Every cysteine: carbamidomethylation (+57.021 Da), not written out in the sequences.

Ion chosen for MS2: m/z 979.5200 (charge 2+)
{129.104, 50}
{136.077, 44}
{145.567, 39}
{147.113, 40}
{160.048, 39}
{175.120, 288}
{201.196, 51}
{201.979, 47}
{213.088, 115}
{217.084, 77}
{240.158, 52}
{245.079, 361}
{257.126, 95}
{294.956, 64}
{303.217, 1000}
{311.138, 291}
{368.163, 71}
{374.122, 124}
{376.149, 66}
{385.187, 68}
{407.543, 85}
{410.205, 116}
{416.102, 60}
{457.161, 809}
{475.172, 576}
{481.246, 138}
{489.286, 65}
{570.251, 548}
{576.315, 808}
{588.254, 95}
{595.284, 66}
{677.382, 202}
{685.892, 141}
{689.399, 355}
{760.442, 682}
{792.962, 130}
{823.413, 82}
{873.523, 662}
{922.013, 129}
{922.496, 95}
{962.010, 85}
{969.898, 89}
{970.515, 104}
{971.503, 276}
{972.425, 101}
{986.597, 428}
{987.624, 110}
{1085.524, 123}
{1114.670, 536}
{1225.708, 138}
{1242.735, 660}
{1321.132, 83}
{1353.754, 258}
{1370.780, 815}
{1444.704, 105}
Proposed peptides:
1. DEETIQQQILALSADKR: 99%
Chemical formula: C82H140N24O31
Error: +7.1 ppm
Explained intensity: 81%
Source protein: Synapse-associated protein 1 (SYAP1, Q96A49)
Residues: 132-148
Peak annotations: 175.120 y1 | 217.084 a2 | 245.079 b2 | 257.126 internal-QQ | 303.217 y2 | 374.122 b3 | 385.187 internal-QQQ | 457.161 b4-H2O | 475.172 b4 | 489.286 y4 | 570.251 b5-H2O | 576.315 y5 | 588.254 b5 | 677.382 y12-NH3 2+ | 685.892 y12 2+ | 689.399 y6 | 760.442 y7 | 792.962 y14 2+ | 873.523 y8 | 922.013 y16 2+ | 970.515 precursor-H2O 2+ | 972.425 b8 | 986.597 y9 | 1085.524 b9 | 1114.670 y10 | 1225.708 y11-NH3 | 1242.735 y11 | 1353.754 y12-NH3 | 1370.780 y12

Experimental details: The sample is from Homo sapiens. Acquired with HCD fragmentation.